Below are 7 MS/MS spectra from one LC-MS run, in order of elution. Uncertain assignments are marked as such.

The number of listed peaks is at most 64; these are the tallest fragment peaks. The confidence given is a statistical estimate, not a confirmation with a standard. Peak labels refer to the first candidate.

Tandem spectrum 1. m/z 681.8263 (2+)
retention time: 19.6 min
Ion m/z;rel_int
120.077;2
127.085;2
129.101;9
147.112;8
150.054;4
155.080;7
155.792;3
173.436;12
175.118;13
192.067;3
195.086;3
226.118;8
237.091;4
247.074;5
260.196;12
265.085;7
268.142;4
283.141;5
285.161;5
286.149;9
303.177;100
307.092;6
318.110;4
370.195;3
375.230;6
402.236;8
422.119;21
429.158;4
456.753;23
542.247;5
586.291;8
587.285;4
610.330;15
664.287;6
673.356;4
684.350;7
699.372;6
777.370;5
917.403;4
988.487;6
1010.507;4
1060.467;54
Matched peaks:
175.12  y1 +R
303.18  y2 +Q
586.29  y5 +PAD
699.37  y6 +L
456.75  y8 2+ +GR
265.09  b2 +M(diox)T
1060.47  b10
286.15  y2-NH3
1010.51  y9-NH3
247.07  b2-H2O
318.11  b3-H2O
237.09  a2
Peptide: M(diox)TADGRLPADQR
Certainty: fairly high
Precursor mass error: +1.7 ppm

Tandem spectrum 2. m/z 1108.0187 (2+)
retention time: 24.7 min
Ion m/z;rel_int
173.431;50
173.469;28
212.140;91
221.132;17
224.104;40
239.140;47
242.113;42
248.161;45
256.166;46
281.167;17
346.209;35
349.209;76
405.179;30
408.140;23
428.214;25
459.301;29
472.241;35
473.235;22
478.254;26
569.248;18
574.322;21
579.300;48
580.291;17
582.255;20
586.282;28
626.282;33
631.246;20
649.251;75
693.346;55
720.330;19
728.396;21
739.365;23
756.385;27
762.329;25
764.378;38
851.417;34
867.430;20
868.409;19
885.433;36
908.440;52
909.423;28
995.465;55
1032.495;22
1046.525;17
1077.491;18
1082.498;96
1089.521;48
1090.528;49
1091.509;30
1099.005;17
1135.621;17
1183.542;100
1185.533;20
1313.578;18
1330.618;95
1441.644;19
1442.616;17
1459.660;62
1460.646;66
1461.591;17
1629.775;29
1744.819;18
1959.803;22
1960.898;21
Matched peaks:
248.16  y2 +TK
349.21  y3 +T
478.25  y4 +E
579.30  y5 +T
693.35  y6 +N
764.38  y7 +A
851.42  y8 +S
908.44  y9 +G
995.47  y10 +S
1082.50  y11 +S
1183.54  y12 +T
1330.62  y13 +F
1459.66  y14 +E
1629.78  y16 +GL
256.17  b2 +(+26)-TK
472.24  b4 +SE
586.28  b5 +N
756.39  b7 +GL
885.43  b8 +E
1032.50  b9 +F
1313.58  y13-NH3
1441.64  y14-H2O
1442.62  y14-NH3
239.14  b2-NH3
626.28  b6-NH3
739.37  b7-NH3
867.43  b8-H2O
868.41  b8-NH3
728.40  a7
1099.01  p-H2O 2+
Peptide: (+26)-TKSENGLEFTSSGSANTETTK
Certainty: medium

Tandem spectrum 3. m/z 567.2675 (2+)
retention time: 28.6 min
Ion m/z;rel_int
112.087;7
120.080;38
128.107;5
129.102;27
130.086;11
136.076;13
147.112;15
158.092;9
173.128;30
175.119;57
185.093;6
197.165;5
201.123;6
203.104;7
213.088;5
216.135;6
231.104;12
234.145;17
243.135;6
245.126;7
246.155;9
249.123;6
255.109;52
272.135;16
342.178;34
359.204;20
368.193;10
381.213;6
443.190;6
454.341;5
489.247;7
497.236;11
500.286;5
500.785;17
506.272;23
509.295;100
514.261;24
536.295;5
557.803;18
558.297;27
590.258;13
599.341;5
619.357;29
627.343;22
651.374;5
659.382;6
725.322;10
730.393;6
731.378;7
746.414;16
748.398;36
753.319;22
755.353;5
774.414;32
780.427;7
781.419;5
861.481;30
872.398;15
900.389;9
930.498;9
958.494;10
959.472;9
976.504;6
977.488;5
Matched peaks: none made
Peptide: unknown

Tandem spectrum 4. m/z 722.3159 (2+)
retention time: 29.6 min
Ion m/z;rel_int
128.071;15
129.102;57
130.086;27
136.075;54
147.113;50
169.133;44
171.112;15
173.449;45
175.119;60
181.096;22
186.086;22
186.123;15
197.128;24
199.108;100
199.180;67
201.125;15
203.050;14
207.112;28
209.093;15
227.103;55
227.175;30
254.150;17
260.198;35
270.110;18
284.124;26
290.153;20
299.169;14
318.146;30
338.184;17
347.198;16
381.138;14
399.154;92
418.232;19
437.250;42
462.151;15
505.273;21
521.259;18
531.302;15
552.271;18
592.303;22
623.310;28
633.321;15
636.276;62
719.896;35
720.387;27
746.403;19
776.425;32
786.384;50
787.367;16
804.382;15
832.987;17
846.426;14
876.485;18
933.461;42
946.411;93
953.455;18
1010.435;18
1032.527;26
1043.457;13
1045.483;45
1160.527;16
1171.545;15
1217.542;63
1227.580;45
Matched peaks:
175.12  y1 +R
338.18  y2 +Y
437.25  y3 +V
552.27  y4 +D
623.31  y5 +A
786.38  y6 +Y
946.41  y7 +C(cam)
1045.48  y8 +V
1217.54  y10 +GD
227.10  b2 +(+26)-EA
284.12  b3 +G
399.15  b4 +D
636.28  y11-NH3 2+
209.09  b2-H2O
381.14  b4-H2O
128.07  a1
199.11  a2
136.08  Y immonium
Peptide: (+26)-EAGDVC(cam)YADVYR
Certainty: medium

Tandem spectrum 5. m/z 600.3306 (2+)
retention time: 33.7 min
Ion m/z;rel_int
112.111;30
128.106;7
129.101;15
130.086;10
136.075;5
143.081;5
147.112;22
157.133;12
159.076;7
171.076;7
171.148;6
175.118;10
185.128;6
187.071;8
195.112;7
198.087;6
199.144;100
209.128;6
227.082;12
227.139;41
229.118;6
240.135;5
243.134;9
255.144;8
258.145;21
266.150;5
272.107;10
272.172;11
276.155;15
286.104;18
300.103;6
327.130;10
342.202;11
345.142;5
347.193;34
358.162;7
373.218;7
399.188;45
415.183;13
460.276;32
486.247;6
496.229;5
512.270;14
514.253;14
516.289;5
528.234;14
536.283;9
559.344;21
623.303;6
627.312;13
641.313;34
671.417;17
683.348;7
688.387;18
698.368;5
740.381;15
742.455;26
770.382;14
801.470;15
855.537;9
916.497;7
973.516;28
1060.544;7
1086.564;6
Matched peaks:
147.11  y1 +K
276.16  y2 +E
347.19  y3 +A
460.28  y4 +L
559.34  y5 +V
688.39  y6 +E
801.47  y7 +L
916.50  y8 +D
973.52  y9 +G
1060.54  y10 +S
227.14  b2 +(+26)-IS
399.19  b4 +GD
512.27  b5 +L
641.31  b6 +E
740.38  b7 +V
129.10  y1-H2O
130.09  y1-NH3
258.15  y2-H2O
209.13  b2-H2O
266.15  b3-H2O
623.30  b6-H2O
112.11  a1
199.14  a2
157.13  int LA-CO
185.13  int LA
229.12  int DL
243.13  int LE
342.20  int LEV
358.16  int DLE
415.18  int GDLE
Peptide: (+26)-ISGDLEVLAEK
Certainty: fairly high
Precursor mass error: +1.8 ppm

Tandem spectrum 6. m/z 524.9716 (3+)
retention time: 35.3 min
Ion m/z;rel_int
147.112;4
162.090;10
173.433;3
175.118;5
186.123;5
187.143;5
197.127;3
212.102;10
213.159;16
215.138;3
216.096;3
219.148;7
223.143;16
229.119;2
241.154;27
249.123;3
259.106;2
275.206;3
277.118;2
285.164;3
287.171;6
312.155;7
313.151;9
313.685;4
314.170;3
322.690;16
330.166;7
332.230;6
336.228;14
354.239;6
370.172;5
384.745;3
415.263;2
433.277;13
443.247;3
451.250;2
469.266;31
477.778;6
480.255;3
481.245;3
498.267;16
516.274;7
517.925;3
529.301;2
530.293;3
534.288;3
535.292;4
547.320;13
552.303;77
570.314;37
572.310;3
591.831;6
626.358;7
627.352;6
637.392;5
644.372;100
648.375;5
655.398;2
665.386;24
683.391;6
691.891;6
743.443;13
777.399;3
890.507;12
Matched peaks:
147.11  y1 +K
275.21  y2 +K
332.23  y3 +G
433.28  y4 +T
547.32  y5 +N
644.37  y6 +P
322.69  y6 2+
743.44  y7 +V
890.51  y8 +F
241.15  b2 +(+26)-LT
354.24  b3 +L
469.27  b4 +D
570.31  b5 +T
683.39  b6 +I
415.26  y4-H2O
530.29  y5-NH3
626.36  y6-H2O
627.35  y6-NH3
313.69  y6-H2O 2+
223.14  b2-H2O
336.23  b3-H2O
451.25  b4-H2O
552.30  b5-H2O
665.39  b6-H2O
213.16  a2
655.40  a6
186.12  int GK
187.14  int TL-CO
197.13  int VP
212.10  int PN
215.14  int TL
216.10  int NT
229.12  int LD
287.17  int TGK
312.16  int TLD-H2O
313.15  int PNT
330.17  int TLD
370.17  int PNTG
443.25  int LDTI
498.27  int PNTGK
Peptide: (+26)-LTLDTIFVPNTGKK
Certainty: fairly high
Precursor mass error: +0.4 ppm

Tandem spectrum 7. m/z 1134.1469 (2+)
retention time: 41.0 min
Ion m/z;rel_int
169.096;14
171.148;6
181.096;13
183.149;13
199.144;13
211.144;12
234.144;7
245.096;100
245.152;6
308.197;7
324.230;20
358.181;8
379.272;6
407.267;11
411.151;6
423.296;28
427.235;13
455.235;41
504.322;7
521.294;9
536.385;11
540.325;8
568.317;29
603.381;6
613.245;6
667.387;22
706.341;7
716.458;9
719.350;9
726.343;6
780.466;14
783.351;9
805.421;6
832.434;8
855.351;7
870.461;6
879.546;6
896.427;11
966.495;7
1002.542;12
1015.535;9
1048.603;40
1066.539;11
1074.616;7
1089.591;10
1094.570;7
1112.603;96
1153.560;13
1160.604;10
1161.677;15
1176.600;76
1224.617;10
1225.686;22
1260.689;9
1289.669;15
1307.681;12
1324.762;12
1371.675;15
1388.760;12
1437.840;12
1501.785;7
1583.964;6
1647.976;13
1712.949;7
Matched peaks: none made
Peptide: unassigned

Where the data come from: The sample was taken from Mus musculus. Sample details: material: cerebral cortex; treatment: naive (no nerve injury); fraction: 5. The protease used was trypsin. Fragmentation was carried out by HCD, with Orbitrap Fusion as the instrument.